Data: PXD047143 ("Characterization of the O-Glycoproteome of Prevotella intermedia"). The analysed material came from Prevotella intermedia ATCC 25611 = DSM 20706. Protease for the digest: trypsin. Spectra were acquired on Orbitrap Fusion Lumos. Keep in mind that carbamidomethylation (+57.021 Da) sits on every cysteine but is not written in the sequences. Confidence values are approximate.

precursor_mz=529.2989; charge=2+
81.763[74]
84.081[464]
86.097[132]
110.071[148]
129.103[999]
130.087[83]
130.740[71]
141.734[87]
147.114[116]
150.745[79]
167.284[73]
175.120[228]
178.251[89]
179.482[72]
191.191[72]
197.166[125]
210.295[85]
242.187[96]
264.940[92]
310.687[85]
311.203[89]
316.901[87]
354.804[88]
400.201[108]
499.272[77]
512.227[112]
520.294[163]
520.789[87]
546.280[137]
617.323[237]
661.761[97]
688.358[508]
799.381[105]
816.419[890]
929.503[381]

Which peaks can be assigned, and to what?
- 175.120: y1 +R
- 546.280: y4 +FSH
- 617.323: y5 +A
- 688.358: y6 +A
- 816.419: y7 +Q
- 929.503: y8 +L
- 242.187: b2 +KL
- 400.201: y7-NH3^2+
- 520.294: precursor-H2O^2+
- 520.789: precursor-NH3^2+
- 84.081: Imm-K-NH3
- 86.097: Imm-L/I
- 110.071: Imm-H

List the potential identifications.
KLQAAFSHR
ID confidence: 99%

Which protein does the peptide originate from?
Alanine racemase (CLI71_03840, A0A2A6EGU8), residues 650 to 658; number of other genes with the same peptide: 12.

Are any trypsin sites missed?
Missed cleavages: 1; C-terminal to K1.

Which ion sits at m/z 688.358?
The peak at m/z 688.358 comes from y6, that is, the last 6 residues (AAFSHR), charge 1+.

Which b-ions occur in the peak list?
b2.